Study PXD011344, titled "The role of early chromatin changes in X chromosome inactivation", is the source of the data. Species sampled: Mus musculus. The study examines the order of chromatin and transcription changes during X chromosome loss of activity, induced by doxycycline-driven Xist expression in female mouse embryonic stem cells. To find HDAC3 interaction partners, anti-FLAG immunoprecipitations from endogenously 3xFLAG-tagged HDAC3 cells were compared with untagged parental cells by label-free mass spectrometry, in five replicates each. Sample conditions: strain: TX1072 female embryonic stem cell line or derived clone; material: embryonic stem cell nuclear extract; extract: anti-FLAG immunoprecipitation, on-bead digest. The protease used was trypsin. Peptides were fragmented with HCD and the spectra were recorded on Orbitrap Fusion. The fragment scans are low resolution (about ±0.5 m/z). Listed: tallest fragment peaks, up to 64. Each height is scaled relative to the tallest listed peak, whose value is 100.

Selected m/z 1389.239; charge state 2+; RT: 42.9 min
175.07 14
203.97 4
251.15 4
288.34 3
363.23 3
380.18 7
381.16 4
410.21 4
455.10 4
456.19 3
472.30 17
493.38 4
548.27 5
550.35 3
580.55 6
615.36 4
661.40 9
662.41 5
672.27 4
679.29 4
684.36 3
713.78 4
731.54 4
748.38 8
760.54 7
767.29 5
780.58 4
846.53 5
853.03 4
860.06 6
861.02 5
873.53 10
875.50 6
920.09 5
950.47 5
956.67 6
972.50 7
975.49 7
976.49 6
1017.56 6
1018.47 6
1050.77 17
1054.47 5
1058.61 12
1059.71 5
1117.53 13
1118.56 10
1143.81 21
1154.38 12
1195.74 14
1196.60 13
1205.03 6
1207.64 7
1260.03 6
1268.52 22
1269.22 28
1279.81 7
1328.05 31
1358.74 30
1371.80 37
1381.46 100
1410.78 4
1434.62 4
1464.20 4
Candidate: LEHLSVSHNHLTTLHGELSSLPSLR, secure
Modifications: none; Bonds covered: 12 of 24; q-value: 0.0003; Source protein: Protein flightless-1 homolog (Flii, Q9JJ28); Residues: 58-82; Neutral mass: 2776.463 Da
Annotated peaks: 175.07 = y1, 288.34 = y2, 380.18 = b3, 472.30 = y4, 493.38 = b4, 661.40 = b6-H2O, 672.27 = y6, 679.29 = b6, 748.38 = b7-H2O, 875.50 = a8, 1017.56 = b9, 1058.61 = y10, 1059.71 = y10 isotope, 1154.38 = b10, 1195.74 = y11, 1196.60 = y11 isotope, 1268.52 = y23 2+